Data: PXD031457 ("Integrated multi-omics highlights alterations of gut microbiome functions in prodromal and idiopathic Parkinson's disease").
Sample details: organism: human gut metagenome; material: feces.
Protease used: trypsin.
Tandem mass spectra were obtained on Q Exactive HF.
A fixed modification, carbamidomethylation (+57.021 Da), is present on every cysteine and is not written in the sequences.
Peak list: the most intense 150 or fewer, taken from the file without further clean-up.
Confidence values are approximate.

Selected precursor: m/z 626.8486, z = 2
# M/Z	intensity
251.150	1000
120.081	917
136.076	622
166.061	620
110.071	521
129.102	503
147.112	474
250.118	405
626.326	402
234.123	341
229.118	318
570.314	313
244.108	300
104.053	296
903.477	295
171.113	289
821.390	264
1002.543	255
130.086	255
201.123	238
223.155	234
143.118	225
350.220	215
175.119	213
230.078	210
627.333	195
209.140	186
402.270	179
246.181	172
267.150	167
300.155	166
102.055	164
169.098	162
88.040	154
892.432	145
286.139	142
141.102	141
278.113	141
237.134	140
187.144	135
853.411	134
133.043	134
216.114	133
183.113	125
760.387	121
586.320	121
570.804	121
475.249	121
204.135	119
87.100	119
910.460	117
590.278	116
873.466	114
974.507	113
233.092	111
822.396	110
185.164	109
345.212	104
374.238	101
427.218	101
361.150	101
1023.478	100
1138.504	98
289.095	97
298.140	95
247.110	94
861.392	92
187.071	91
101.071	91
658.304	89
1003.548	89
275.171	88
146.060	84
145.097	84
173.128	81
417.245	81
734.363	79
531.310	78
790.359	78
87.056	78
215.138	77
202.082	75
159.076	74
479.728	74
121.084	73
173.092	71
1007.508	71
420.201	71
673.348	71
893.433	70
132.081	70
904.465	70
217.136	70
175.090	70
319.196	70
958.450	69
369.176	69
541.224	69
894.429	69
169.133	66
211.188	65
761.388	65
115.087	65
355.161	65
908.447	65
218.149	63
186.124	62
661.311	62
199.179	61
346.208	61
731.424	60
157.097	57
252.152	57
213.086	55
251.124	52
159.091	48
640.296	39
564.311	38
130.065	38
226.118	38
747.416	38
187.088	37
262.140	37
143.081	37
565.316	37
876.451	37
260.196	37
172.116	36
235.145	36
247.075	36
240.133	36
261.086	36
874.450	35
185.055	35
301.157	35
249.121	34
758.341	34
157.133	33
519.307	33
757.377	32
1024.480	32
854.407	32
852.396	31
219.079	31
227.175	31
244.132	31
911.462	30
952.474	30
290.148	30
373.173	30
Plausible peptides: {"IHVGDTVEGVVK": 0.99}
PTMs: none; Mass error: +0.3 ppm; Explained intensity: 25%; Bond coverage: 8 of 11; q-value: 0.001; Neutral mass: 1251.683 Da; Stretches of unproven order: I1-H2, G4-D5, T6-V7
Ions assigned:
88.040  immonium D
102.055  immonium E
110.071  immonium H
129.102  y1-H2O
130.086  y1-NH3
147.112  y1
223.155  a2
246.181  y2
251.150  b2
252.152  b2 isotope
286.139  internal VEG
350.220  b3
373.173  internal VGDT
402.270  y4
531.310  y5
731.424  y7
903.477  y9
908.447  b9
1002.543  y10
1003.548  y10 isotope
1007.508  b10